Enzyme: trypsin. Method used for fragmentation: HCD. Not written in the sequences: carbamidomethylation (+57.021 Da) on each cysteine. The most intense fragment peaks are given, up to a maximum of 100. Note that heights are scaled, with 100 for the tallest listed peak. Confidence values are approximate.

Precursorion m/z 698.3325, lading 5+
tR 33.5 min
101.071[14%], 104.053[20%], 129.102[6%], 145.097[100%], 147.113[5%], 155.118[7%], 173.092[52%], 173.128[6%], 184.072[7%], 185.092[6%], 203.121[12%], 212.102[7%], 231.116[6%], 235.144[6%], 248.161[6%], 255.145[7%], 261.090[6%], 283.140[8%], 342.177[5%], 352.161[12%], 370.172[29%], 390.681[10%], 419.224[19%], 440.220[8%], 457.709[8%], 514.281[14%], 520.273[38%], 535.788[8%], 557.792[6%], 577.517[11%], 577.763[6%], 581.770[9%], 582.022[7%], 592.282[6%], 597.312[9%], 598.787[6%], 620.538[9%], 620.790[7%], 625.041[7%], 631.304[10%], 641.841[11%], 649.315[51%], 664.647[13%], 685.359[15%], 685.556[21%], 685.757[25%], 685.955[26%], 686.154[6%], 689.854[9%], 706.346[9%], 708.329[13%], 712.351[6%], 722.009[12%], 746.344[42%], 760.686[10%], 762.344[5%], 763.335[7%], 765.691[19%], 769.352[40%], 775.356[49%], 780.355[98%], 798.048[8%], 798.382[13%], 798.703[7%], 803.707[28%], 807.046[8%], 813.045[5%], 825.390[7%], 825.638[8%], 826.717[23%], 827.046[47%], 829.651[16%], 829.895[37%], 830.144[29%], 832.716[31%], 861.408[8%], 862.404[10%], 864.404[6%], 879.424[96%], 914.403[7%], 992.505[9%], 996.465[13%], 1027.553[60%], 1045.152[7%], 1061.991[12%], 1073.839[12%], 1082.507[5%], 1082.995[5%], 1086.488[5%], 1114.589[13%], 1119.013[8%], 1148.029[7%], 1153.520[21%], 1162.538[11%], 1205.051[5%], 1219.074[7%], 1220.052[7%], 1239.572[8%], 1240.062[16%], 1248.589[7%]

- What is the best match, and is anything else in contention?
  TAPSGSEYRHPGASDRPQPTAMNSIVMETGNTK (very strong)

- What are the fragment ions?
  147.113	y1
248.161	y2
419.224	y4
520.273	y5
649.315	y6
780.355	y7
390.681	y7++
879.424	y8
440.220	y8++
992.505	y9
861.408	y16++
173.092	b2
1086.488	b10
592.282	b11++
620.790	b12++
996.465	b19++
664.647	b19+++
1082.507	b21++
722.009	b21+++
1148.029	b22++
765.691	b22+++
1205.051	b23++
803.707	b23+++
832.716	b24+++
129.102	y1-H2O
631.304	y6-H2O
762.344	y7-H2O
763.335	y7-NH3
862.404	y8-NH3
1239.572	b24-H2O++
1240.062	b24-NH3++
145.097	a2
185.092	int(PS)
203.121	int(VM-CO)
231.116	int(VM)
261.090	int(ME)
101.071	imm Q
104.053	imm M